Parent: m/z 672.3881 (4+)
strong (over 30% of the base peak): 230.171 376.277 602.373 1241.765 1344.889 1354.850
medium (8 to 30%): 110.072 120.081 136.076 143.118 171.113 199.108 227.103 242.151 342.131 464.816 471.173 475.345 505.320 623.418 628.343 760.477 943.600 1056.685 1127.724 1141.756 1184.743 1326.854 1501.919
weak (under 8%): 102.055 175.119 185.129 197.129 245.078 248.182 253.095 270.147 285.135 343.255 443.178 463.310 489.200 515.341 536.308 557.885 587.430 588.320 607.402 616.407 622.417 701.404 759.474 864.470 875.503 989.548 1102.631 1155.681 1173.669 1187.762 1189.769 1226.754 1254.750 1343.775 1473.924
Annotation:
m/z 376.277: y1 +K(+229.16)
m/z 505.320: y2 +E
m/z 602.373: y3 +P
m/z 587.430: b1 +(+229.16)-K(+229.16)
m/z 943.600: b4 +LQD
m/z 1056.685: b5 +L
m/z 1127.724: b6 +A
m/z 1184.743: b7 +G
m/z 1241.765: b8 +G
m/z 1354.850: b9 +I
m/z 1501.919: b10 +F
m/z 1326.854: a9
m/z 1473.924: a10
m/z 1343.775: p²⁺
m/z 143.118: internal GI-CO
m/z 171.113: internal GI
m/z 185.129: internal LA
m/z 199.108: internal PE-CO
m/z 227.103: internal PE
m/z 242.151: internal LQ
m/z 245.078: internal ED
m/z 342.131: internal PED
m/z 471.173: internal PEDE
m/z 489.200: internal FPED
m/z 102.055: imm. E
m/z 120.081: imm. F
m/z 230.171: tag ion
Call: (+229.16)-K(+229.16)LQDLAGGIFPEDEIPEK(+229.16)
How sure: 0.99
Calculated mass: 2685.5198 Da | Precursor mass error: +1.3 ppm | Protein match: Ribosomal RNA processing protein 1 homolog A (RRP1, P56182) | Measured neutral mass: 2685.523 Da

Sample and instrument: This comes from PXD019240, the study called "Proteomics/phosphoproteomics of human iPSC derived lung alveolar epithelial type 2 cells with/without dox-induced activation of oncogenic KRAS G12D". Species sampled: Homo sapiens. Experimental condition: strain: iPSC line with NKX2-1 GFP and SFTPC tdTomato reporters; material: iPSC-derived alveolar epithelial type 2 cells; genotype: doxycycline-inducible KRAS G12D in AAVS1; extract: whole proteome; tmt mix: doxycycline vs vehicle. The peptides result from digestion with trypsin. Tandem mass spectra were obtained on Q Exactive HF-X. Fragments with a clear isotope pattern were recalculated as singly charged ions.